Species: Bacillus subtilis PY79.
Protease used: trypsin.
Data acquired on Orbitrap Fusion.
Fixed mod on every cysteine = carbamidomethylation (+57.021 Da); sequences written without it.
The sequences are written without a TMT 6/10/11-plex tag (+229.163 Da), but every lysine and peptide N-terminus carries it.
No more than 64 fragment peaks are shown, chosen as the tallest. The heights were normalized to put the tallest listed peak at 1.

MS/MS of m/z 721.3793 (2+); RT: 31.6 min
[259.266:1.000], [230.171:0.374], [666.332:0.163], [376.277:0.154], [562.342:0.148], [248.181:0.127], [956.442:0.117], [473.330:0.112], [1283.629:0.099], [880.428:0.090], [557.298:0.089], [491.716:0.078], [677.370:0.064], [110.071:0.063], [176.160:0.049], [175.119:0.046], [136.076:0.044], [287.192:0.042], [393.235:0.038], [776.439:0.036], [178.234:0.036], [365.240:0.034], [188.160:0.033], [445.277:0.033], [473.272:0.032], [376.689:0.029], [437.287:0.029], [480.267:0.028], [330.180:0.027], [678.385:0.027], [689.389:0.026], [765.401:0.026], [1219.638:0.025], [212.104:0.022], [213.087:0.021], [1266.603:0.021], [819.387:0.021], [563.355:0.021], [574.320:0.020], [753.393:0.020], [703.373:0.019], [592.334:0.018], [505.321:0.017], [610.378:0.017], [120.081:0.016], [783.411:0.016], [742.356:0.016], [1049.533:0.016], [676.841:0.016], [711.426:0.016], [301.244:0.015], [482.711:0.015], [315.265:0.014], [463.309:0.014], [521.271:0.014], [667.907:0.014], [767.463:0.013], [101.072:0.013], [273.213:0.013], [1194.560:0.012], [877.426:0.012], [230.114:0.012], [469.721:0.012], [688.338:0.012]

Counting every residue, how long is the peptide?
The peptide is 9 residues long.

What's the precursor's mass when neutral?
Result 1440.744 Da; calc: (m/z − 1.00728) × 2.

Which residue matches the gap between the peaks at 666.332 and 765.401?
The gap amounts to 99.069; the matching residue is valine (V) at residue mass 99.068.

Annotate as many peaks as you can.
376.277	y1 +K
505.321	y2 +E
562.342	y3 +G
677.370	y4 +N[+0.9840]
776.439	y5 +V
1049.533	y8 +SAD
393.235	b1 +Y
480.267	b2 +S
666.332	b4 +AD
765.401	b5 +V
880.428	b6 +N[+0.9840]
330.180	y4-H2O++
365.240	a1
136.076	Imm-Y
230.171	intact tag

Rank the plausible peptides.
YSADVN[+0.9840]GEK, 0.99